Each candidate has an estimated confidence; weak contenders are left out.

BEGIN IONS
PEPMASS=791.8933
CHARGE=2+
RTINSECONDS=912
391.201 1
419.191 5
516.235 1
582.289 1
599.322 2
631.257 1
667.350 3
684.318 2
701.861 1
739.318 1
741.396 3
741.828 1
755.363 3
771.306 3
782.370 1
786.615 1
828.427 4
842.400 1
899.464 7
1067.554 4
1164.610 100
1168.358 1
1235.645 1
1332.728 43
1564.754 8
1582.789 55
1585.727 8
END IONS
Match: YSPAPPAASAAPAANAR
Certainty: near certain
PTMs: none | Precursor mass error: -11.3 ppm | Matched intensity: 71% | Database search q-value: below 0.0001 | Protein: Protein transport protein sec16 (PDIGIT_LOCUS4034, A0A9W4U7S9) | Position in protein: 594-610 | Species: Periconia digitata | Neutral mass: 1581.772 Da
Ion assignments: 419.19 (b_4), 599.32 (y_6), 701.86 (y_16-NH3^2+), 741.40 (y_8), 755.36 (b_8), 828.43 (y_9), 842.40 (b_9), 899.46 (y_10), 1067.55 (y_12), 1164.61 (y_13), 1235.65 (y_14), 1582.79 (precursor)

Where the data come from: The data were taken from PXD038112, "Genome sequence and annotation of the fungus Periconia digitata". Species: Periconia digitata. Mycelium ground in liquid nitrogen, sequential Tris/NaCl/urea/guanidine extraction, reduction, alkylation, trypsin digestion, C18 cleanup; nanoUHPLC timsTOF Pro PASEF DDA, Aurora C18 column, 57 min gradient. Recorded for this sample: strain: Y3 (CNCM I-4278); material: mycelium. Digestion enzyme: trypsin. Instrument used: timsTOF Pro.